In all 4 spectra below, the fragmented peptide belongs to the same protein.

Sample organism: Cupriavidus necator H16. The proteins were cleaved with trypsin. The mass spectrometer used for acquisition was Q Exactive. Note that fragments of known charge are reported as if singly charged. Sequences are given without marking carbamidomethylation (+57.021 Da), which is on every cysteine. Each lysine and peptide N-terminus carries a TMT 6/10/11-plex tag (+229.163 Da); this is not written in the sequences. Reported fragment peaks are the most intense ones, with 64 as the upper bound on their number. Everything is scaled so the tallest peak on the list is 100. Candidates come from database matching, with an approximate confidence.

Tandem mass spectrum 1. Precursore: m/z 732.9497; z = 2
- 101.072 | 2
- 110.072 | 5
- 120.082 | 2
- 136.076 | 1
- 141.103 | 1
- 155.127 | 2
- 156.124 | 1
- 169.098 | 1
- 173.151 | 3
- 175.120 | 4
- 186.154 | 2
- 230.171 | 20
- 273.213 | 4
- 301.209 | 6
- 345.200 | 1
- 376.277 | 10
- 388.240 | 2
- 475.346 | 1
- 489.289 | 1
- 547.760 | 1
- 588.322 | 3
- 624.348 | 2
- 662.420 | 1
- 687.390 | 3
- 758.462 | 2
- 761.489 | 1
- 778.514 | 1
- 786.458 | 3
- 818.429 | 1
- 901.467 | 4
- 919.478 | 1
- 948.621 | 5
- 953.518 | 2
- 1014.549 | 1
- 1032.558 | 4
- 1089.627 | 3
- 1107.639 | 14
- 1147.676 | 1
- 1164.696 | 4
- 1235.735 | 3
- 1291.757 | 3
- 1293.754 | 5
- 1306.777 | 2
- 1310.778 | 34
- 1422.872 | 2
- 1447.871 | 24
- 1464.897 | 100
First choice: ASEAVVFRK
Conf.: high, 99%
Matched peaks:
- 101.072 | 2 <none>
- 110.072 | 5 <none>
- 120.082 | 2 <imm(F)>
- 136.076 | 1 <none>
- 141.103 | 1 <none>
- 155.127 | 2 <none>
- 156.124 | 1 <none>
- 169.098 | 1 <none>
- 173.151 | 3 <none>
- 175.120 | 4 <none>
- 186.154 | 2 <none>
- 230.171 | 20 <whole tag>
- 273.213 | 4 <a1>
- 301.209 | 6 <b1>
- 345.200 | 1 <none>
- 376.277 | 10 <y1>
- 388.240 | 2 <b2>
- 475.346 | 1 <none>
- 489.289 | 1 <a3>
- 547.760 | 1 <none>
- 588.322 | 3 <b4>
- 624.348 | 2 <none>
- 662.420 | 1 <y3-NH3>
- 687.390 | 3 <b5>
- 758.462 | 2 <a6>
- 761.489 | 1 <y4-NH3>
- 778.514 | 1 <y4>
- 786.458 | 3 <b6>
- 818.429 | 1 <none>
- 901.467 | 4 <none>
- 919.478 | 1 <none>
- 948.621 | 5 <y6>
- 953.518 | 2 <none>
- 1014.549 | 1 <none>
- 1032.558 | 4 <none>
- 1089.627 | 3 <b8>
- 1107.639 | 14 <none>
- 1147.676 | 1 <y8-NH3>
- 1164.696 | 4 <y8>
- 1235.735 | 3 <none>
- 1291.757 | 3 <none>
- 1293.754 | 5 <none>
- 1306.777 | 2 <none>
- 1310.778 | 34 <none>
- 1422.872 | 2 <none>
- 1447.871 | 24 <none>
- 1464.897 | 100 <precursor>

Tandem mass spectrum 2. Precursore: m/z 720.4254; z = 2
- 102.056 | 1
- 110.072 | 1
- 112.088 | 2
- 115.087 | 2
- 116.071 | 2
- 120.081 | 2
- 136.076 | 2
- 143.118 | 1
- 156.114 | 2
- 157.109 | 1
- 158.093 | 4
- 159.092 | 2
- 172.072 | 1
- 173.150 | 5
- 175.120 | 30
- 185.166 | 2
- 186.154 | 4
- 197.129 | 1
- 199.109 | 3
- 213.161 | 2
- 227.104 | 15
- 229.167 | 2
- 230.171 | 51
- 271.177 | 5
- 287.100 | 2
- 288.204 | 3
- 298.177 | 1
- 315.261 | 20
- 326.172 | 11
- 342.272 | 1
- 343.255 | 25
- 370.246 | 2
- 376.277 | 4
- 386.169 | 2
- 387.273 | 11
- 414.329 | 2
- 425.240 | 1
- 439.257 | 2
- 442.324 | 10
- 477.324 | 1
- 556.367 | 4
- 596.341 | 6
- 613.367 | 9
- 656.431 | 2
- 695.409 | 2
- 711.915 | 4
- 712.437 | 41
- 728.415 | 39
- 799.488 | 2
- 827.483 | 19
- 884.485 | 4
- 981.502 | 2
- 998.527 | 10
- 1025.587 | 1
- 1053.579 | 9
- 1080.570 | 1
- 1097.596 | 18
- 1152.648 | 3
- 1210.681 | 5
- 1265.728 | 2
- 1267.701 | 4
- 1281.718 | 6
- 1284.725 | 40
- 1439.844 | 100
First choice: IVNGDVPEVLR
Conf.: high, 99%
Matched peaks:
- 102.056 | 1 <imm(E)>
- 110.072 | 1 <none>
- 112.088 | 2 <imm(R-NH3)>
- 115.087 | 2 <none>
- 116.071 | 2 <none>
- 120.081 | 2 <none>
- 136.076 | 2 <none>
- 143.118 | 1 <none>
- 156.114 | 2 <none>
- 157.109 | 1 <y1-H2O>
- 158.093 | 4 <y1-NH3>
- 159.092 | 2 <none>
- 172.072 | 1 <int(NG)>
- 173.150 | 5 <none>
- 175.120 | 30 <y1>
- 185.166 | 2 <int(VL-CO)>
- 186.154 | 4 <none>
- 197.129 | 1 <int(VP)>
- 199.109 | 3 <int(PE-CO)>
- 213.161 | 2 <int(VL)>
- 227.104 | 15 <int(PE)>
- 229.167 | 2 <none>
- 230.171 | 51 <whole tag>
- 271.177 | 5 <y2-NH3>
- 287.100 | 2 <int(NGD)>
- 288.204 | 3 <y2>
- 298.177 | 1 <none>
- 315.261 | 20 <a1>
- 326.172 | 11 <int(VPE)>
- 342.272 | 1 <none>
- 343.255 | 25 <b1>
- 370.246 | 2 <y3-NH3>
- 376.277 | 4 <none>
- 386.169 | 2 <int(VNGD)>
- 387.273 | 11 <y3>
- 414.329 | 2 <a2>
- 425.240 | 1 <int(VPEV)>
- 439.257 | 2 <int(PEVL)>
- 442.324 | 10 <b2>
- 477.324 | 1 <none>
- 556.367 | 4 <b3>
- 596.341 | 6 <y5-NH3>
- 613.367 | 9 <y5>
- 656.431 | 2 <none>
- 695.409 | 2 <y6-NH3>
- 711.915 | 4 <precursor-NH3^2>
- 712.437 | 41 <y6>
- 728.415 | 39 <b5>
- 799.488 | 2 <a6>
- 827.483 | 19 <b6>
- 884.485 | 4 <y8>
- 981.502 | 2 <y9-NH3>
- 998.527 | 10 <y9>
- 1025.587 | 1 <a8>
- 1053.579 | 9 <b8>
- 1080.570 | 1 <y10-NH3>
- 1097.596 | 18 <y10>
- 1152.648 | 3 <b9>
- 1210.681 | 5 <none>
- 1265.728 | 2 <b10>
- 1267.701 | 4 <none>
- 1281.718 | 6 <none>
- 1284.725 | 40 <none>
- 1439.844 | 100 <precursor>

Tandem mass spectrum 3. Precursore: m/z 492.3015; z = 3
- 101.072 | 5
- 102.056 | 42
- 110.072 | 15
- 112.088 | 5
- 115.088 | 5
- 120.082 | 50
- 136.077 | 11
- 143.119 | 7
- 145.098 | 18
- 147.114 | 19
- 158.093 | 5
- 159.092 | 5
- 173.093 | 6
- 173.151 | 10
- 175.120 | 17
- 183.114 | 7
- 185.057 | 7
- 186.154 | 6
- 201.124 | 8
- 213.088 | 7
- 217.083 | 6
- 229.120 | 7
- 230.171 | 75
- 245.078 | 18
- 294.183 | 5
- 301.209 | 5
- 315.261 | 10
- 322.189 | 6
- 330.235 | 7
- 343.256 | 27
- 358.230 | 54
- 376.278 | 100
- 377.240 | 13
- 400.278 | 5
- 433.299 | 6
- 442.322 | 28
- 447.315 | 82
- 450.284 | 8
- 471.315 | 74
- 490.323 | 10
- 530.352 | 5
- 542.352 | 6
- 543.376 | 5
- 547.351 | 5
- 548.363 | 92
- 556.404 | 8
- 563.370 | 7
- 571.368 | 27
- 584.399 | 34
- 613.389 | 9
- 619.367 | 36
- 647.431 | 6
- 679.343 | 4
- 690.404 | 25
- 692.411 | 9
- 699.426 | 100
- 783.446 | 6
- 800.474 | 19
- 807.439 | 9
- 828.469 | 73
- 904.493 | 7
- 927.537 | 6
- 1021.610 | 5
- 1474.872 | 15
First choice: QLIDEVTAK
Conf.: high, 99%
Matched peaks:
- 101.072 | 5 <imm(Q)>
- 102.056 | 42 <imm(E)>
- 110.072 | 15 <none>
- 112.088 | 5 <none>
- 115.088 | 5 <none>
- 120.082 | 50 <none>
- 136.077 | 11 <none>
- 143.119 | 7 <none>
- 145.098 | 18 <int(TA-CO)>
- 147.114 | 19 <none>
- 158.093 | 5 <none>
- 159.092 | 5 <none>
- 173.093 | 6 <int(TA)>
- 173.151 | 10 <none>
- 175.120 | 17 <none>
- 183.114 | 7 <int(VT-H2O)>
- 185.057 | 7 <none>
- 186.154 | 6 <none>
- 201.124 | 8 <int(VT)>
- 213.088 | 7 <none>
- 217.083 | 6 <int(DE-CO)>
- 229.120 | 7 <int(ID)>
- 230.171 | 75 <whole tag>
- 245.078 | 18 <int(DE)>
- 294.183 | 5 <none>
- 301.209 | 5 <none>
- 315.261 | 10 <none>
- 322.189 | 6 <none>
- 330.235 | 7 <a1>
- 343.256 | 27 <none>
- 358.230 | 54 <b1>
- 376.278 | 100 <y1>
- 377.240 | 13 <none>
- 400.278 | 5 <none>
- 433.299 | 6 <none>
- 442.322 | 28 <none>
- 447.315 | 82 <y2>
- 450.284 | 8 <none>
- 471.315 | 74 <b2>
- 490.323 | 10 <none>
- 530.352 | 5 <y3-H2O>
- 542.352 | 6 <none>
- 543.376 | 5 <none>
- 547.351 | 5 <none>
- 548.363 | 92 <y3>
- 556.404 | 8 <a3>
- 563.370 | 7 <none>
- 571.368 | 27 <none>
- 584.399 | 34 <b3>
- 613.389 | 9 <none>
- 619.367 | 36 <none>
- 647.431 | 6 <y4>
- 679.343 | 4 <none>
- 690.404 | 25 <none>
- 692.411 | 9 <none>
- 699.426 | 100 <b4>
- 783.446 | 6 <none>
- 800.474 | 19 <a5>
- 807.439 | 9 <none>
- 828.469 | 73 <b5>
- 904.493 | 7 <none>
- 927.537 | 6 <b6>
- 1021.610 | 5 <none>
- 1474.872 | 15 <none>

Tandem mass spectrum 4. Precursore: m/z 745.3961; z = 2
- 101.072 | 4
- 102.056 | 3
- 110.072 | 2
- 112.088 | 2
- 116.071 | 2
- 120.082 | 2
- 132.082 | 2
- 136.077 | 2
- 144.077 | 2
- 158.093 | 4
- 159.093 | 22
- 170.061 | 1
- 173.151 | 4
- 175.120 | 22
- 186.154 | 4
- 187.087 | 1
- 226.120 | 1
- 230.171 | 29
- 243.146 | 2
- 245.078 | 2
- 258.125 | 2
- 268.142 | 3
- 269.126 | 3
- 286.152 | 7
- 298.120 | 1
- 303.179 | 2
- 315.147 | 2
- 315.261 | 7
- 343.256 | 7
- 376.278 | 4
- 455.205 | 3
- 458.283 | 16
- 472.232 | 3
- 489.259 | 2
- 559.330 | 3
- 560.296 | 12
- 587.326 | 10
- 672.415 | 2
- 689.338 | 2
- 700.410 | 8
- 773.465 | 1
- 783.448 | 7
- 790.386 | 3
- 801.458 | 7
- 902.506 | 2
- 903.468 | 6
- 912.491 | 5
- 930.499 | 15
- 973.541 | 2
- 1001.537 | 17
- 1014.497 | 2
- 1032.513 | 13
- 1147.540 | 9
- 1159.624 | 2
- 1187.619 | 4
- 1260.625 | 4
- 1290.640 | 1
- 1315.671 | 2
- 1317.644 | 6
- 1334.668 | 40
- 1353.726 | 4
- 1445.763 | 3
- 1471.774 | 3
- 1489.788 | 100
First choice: LDELTEAWQR
Conf.: high, 99%
Matched peaks:
- 101.072 | 4 <imm(Q)>
- 102.056 | 3 <imm(E)>
- 110.072 | 2 <none>
- 112.088 | 2 <imm(R-NH3)>
- 116.071 | 2 <none>
- 120.082 | 2 <none>
- 132.082 | 2 <none>
- 136.077 | 2 <none>
- 144.077 | 2 <none>
- 158.093 | 4 <y1-NH3>
- 159.093 | 22 <imm(W)>
- 170.061 | 1 <none>
- 173.151 | 4 <none>
- 175.120 | 22 <y1>
- 186.154 | 4 <none>
- 187.087 | 1 <none>
- 226.120 | 1 <none>
- 230.171 | 29 <whole tag>
- 243.146 | 2 <none>
- 245.078 | 2 <int(DE)>
- 258.125 | 2 <int(AW)>
- 268.142 | 3 <none>
- 269.126 | 3 <none>
- 286.152 | 7 <y2-NH3>
- 298.120 | 1 <none>
- 303.179 | 2 <y2>
- 315.147 | 2 <int(WQ)>
- 315.261 | 7 <a1>
- 343.256 | 7 <b1>
- 376.278 | 4 <none>
- 455.205 | 3 <none>
- 458.283 | 16 <b2>
- 472.232 | 3 <y3-NH3>
- 489.259 | 2 <y3>
- 559.330 | 3 <a3>
- 560.296 | 12 <y4>
- 587.326 | 10 <b3>
- 672.415 | 2 <a4>
- 689.338 | 2 <y5>
- 700.410 | 8 <b4>
- 773.465 | 1 <a5>
- 783.448 | 7 <b5-H2O>
- 790.386 | 3 <y6>
- 801.458 | 7 <b5>
- 902.506 | 2 <a6>
- 903.468 | 6 <y7>
- 912.491 | 5 <b6-H2O>
- 930.499 | 15 <b6>
- 973.541 | 2 <a7>
- 1001.537 | 17 <b7>
- 1014.497 | 2 <y8-H2O>
- 1032.513 | 13 <y8>
- 1147.540 | 9 <y9>
- 1159.624 | 2 <a8>
- 1187.619 | 4 <b8>
- 1260.625 | 4 <none>
- 1290.640 | 1 <none>
- 1315.671 | 2 <b9>
- 1317.644 | 6 <none>
- 1334.668 | 40 <none>
- 1353.726 | 4 <none>
- 1445.763 | 3 <none>
- 1471.774 | 3 <none>
- 1489.788 | 100 <precursor>

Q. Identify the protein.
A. ATP-dependent Clp protease ATP-binding subunit (clpC2, Q0K1F3).

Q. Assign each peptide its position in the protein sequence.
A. IVNGDVPEVLR (309-319), QLIDEVTAK (347-355), LDELTEAWQR (540-549), ASEAVVFRK (883-891).

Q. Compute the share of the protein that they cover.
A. Coverage: 39 of 924 residues, 4%.